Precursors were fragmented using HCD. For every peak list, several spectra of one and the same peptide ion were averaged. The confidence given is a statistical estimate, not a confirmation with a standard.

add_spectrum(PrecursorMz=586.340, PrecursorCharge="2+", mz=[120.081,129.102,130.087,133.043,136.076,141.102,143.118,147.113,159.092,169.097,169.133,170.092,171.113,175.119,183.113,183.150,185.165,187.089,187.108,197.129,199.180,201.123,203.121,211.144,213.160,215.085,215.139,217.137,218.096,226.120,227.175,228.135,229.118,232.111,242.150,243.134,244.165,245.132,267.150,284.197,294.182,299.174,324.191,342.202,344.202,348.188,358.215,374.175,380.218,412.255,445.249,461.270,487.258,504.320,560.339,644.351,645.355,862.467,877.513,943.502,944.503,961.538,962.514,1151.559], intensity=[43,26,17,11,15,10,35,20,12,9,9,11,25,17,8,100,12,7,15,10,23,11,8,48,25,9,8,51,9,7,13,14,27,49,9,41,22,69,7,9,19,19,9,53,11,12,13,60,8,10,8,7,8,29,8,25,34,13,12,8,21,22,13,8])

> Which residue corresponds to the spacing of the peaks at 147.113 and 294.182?
Gap of 147.069 observed, consistent with residue mass 147.068 for phenylalanine (F).

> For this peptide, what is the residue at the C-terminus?
Lysine, K.

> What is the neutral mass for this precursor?
Using (m/z − 1.00728) × 2, the mass is 1170.665 Da.

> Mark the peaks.
147.113 is y1, 294.182 is y2, 504.320 is y4, 862.467 is y7, 961.538 is y8, 211.144 is b2, 129.102 is y1-H2O, 130.087 is y1-NH3, 358.215 is y6-H2O++, 944.503 is y8-NH3, 183.150 is a2, 324.191 is internal IVE-H2O, 342.202 is internal IVE, 120.081 is immonium F

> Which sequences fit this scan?
PIVEQTPLFK (prob. 99%)

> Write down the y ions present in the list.
y1, y2, y4, y7 and y8.

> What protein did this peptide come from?
Histidine--tRNA ligase (hisS, P60906), residues 44 to 53.